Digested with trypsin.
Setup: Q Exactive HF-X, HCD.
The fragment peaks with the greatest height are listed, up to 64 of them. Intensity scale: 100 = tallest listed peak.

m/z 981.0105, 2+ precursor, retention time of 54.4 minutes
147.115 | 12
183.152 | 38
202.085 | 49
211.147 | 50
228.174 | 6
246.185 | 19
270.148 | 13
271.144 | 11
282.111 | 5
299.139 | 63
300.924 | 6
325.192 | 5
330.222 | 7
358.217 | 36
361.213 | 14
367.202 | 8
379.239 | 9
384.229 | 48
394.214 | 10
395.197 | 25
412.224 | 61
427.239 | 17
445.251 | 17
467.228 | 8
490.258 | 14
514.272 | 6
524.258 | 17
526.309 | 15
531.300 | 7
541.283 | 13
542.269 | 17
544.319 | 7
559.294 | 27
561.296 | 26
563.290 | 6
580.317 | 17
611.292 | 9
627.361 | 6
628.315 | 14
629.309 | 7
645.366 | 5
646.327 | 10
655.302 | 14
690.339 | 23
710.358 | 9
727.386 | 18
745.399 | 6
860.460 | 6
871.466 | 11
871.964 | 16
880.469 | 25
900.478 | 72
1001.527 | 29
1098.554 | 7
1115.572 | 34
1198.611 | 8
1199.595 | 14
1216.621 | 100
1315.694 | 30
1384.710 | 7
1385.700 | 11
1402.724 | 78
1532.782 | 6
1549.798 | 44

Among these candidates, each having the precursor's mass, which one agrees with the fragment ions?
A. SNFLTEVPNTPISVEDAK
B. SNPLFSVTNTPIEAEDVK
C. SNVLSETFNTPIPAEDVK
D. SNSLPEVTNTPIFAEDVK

B (SNPLFSVTNTPIEAEDVK). Ion types: b and y; matched: 5 for A, 20 for B, 7 for C and 7 for D.

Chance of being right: 99%
Fragment ions: y11 (1216.621), y13 (1402.724), y8 (900.478), b3 (299.139), b4 (412.224), internal-PL (211.147), b2 (202.085), a4 (384.229), y14 (1549.798), internal-PL-CO (183.152), internal-PLF (358.217), y10 (1115.572), y12 (1315.694), y9 (1001.527), b5 (559.294), y5 (561.296), b4-NH3 (395.197), y16(2+) (880.469), y6 (690.339), y2 (246.185), b7-H2O (727.386), b5-NH3 (542.269), internal-PLFS (445.251), y16-NH3(2+) (871.964), internal-PIEAED (655.302), b6-H2O (628.315), y3 (361.213), y4 (490.258), y11-NH3 (1199.595), b5-H2O (541.283), y1 (147.115), y13-NH3 (1385.700), a3 (271.144), y16-H2O(2+) (871.466), b4-H2O (394.214), b6 (646.327), y11-H2O (1198.611), y13-H2O (1384.710), a5 (531.300), y10-NH3 (1098.554), internal-PLFSV (544.319), y2-H2O (228.174), b7 (745.399), internal-NPL (325.192), internal-PLFSVT (645.366), b3-NH3 (282.111)